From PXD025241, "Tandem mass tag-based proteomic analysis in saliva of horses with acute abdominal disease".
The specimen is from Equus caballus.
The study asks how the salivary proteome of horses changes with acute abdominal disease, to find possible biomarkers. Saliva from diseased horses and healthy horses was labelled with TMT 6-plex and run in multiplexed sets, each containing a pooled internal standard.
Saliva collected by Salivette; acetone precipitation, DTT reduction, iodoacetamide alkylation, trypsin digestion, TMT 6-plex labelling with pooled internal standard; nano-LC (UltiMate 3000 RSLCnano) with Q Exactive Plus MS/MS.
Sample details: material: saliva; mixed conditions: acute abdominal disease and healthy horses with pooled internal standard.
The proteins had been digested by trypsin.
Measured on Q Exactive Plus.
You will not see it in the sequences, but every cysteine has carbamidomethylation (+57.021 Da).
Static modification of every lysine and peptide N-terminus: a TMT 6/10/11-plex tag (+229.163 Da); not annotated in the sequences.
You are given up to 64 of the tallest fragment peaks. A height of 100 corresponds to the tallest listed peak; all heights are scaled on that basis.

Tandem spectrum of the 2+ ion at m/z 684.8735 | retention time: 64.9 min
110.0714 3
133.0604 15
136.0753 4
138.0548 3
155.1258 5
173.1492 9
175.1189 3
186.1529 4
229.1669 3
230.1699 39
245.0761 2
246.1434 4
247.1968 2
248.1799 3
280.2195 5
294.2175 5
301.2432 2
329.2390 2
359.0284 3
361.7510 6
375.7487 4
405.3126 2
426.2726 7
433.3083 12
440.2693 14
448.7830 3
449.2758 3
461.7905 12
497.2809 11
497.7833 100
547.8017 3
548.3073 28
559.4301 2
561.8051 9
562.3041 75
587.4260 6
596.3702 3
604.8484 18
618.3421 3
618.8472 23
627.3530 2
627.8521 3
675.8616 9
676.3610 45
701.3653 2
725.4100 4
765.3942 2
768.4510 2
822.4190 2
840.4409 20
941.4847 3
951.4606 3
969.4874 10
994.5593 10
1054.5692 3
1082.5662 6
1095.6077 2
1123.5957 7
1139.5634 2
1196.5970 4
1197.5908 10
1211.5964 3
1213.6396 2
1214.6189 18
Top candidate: KYEDEIN
Match probability: 0.80
Interpreted peaks: {"133.0604": "y1 +N", "246.1434": "y2 +I", "587.4260": "b1 +K", "994.5593": "b4 +YED", "497.7833": "b4^2", "1123.5957": "b5 +E", "562.3041": "b5^2", "618.8472": "b6^2 +I", "559.4301": "a1", "1095.6077": "a5", "675.8616": "p-H2O^2", "676.3610": "p-NH3^2", "245.0761": "internal ED", "136.0753": "imm Y", "230.1699": "intact tag"}